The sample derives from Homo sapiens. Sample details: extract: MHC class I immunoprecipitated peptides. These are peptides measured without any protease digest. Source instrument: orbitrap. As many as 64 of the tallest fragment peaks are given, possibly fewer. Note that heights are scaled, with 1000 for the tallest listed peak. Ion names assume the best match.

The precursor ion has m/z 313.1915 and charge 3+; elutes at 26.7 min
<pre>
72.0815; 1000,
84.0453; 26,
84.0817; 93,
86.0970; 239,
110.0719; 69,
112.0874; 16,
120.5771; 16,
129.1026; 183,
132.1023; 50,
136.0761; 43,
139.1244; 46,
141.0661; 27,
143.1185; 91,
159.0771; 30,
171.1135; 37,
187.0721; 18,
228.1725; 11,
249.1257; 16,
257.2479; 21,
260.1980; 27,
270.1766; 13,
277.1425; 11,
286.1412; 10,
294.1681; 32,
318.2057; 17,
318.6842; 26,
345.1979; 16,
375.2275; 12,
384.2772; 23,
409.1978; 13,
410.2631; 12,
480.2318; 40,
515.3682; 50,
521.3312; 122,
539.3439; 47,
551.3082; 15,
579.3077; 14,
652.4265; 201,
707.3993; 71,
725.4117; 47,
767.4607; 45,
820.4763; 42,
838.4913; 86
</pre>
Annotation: immonium V = 72.0815; immonium K-NH3 = 84.0817; immonium L/I = 86.0970; immonium H = 110.0719; immonium R-NH3 = 112.0874; y1 = 132.1023; a2 = 143.1185; internal AD-CO = 159.0771; b2 = 171.1135; internal AD = 187.0721; internal VK = 228.1725; y2 = 260.1980; b3 = 286.1412; internal HR = 294.1681; y5-NH3(2+) = 318.2057; y6-H2O(2+) = 375.2275; internal DHR = 409.1978; internal ADHR = 480.2318; y4 = 515.3682; internal HRVK = 521.3312; a5 = 551.3082; b5 = 579.3077; y5 = 652.4265; y6 = 767.4607; y7-H2O = 820.4763; y7 = 838.4913
Peptide call: VADHRVKL
Match confidence: 99%
Modifications: none
Elemental formula: C41H72N14O11
Monoisotopic mass: 936.5505 Da
Error: +2.3 ppm
Intensity explained: 79%
Bond coverage: 7 of 7
Protein match: Laminin subunit gamma-1 (LAMC1, P11047)
Location: 1042-1049
Precursor neutral mass: 936.553 Da
Stretches of unproven order: none